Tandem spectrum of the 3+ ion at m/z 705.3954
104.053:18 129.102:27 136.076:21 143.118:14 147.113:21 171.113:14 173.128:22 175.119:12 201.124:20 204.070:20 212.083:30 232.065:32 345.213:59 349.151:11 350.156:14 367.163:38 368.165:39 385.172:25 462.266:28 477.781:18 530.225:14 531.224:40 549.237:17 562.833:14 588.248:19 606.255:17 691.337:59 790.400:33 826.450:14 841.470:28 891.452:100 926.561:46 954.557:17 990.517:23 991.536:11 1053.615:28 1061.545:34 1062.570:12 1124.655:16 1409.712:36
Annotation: y1 +R 175.119, y4 +SIS 462.266, y6 +ND 691.337, y7 +V 790.400, y8 +T 891.452, y9 +V 990.517, y10 +A 1061.545, b7 841.470, b8 +I 954.557, b8 2+ 477.781, b9 +V 1053.615, b10 +A 1124.655, b10 2+ 562.833, a8 926.561, int VA-CO 143.118, int VA 171.113, int VT-CO 173.128, int VT 201.124, imm(Y) 136.076
Putative IDs:
* KYRPQAPIVAVTVNDSISR - 99%
Calculated monoisotopic mass: 2113.1644 Da | Matched intensity: 51% | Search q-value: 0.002 | Source protein: Pyruvate kinase (pyk, P80885) | Residues: 391-409 | Taxon: Bacillus subtilis | Measured neutral mass: 2113.164 Da | Termini: one end was not made by the enzyme | Order taken from the database: K1-P7, N14-D15, S16-S18

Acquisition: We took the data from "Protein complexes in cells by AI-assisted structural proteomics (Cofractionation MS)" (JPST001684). The specimen is from Bacillus subtilis subsp. subtilis str. 168. Experimental condition: strain: 168. Proteolysis: trypsin. Source instrument: Q Exactive.